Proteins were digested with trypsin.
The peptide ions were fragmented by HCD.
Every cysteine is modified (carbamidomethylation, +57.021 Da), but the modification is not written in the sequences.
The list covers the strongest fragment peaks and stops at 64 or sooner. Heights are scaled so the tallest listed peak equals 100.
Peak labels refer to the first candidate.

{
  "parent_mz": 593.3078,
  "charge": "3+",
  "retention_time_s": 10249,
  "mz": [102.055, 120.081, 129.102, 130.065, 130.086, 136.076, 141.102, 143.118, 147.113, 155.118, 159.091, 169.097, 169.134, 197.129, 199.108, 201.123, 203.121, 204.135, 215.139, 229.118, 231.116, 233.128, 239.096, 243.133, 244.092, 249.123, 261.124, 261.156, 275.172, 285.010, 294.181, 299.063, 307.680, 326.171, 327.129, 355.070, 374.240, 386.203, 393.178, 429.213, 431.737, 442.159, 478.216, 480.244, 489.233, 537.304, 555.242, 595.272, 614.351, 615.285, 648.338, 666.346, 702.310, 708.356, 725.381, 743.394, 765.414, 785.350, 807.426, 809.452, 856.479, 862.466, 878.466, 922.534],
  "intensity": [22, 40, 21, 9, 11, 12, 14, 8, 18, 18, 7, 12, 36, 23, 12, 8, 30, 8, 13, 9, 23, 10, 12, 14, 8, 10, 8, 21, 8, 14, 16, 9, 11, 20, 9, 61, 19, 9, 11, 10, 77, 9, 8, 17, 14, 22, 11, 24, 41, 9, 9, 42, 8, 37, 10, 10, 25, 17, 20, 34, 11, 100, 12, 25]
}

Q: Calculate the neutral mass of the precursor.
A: 1776.902 Da, which is the difference m/z − 1.00728 multiplied by 3.

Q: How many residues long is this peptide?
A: Length: 16 residues.

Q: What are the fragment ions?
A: 147.113 [y(1) +K]; 204.135 [y(2) +G]; 261.156 [y(3) +G]; 374.240 [y(4) +L]; 537.304 [y(5) +Y]; 666.346 [y(6) +E]; 765.414 [y(7) +V]; 862.466 [y(8) +P]; 431.737 [y(8)++]; 231.116 [b(2) +VM]; 702.310 [b(6)]; 129.102 [y(1)-H2O]; 130.086 [y(1)-NH3]; 648.338 [y(6)-H2O]; 785.350 [b(7)-H2O]; 203.121 [a(2)]; 326.171 [PVE internal]; 489.233 [PVEY internal]; 102.055 [immonium E]; 136.076 [immonium Y]

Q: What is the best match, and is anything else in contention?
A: VMIDNETLPVEYLGGK
Posterior probability: 99%
Next best: none

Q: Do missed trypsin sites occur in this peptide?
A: Missed cleavages: none.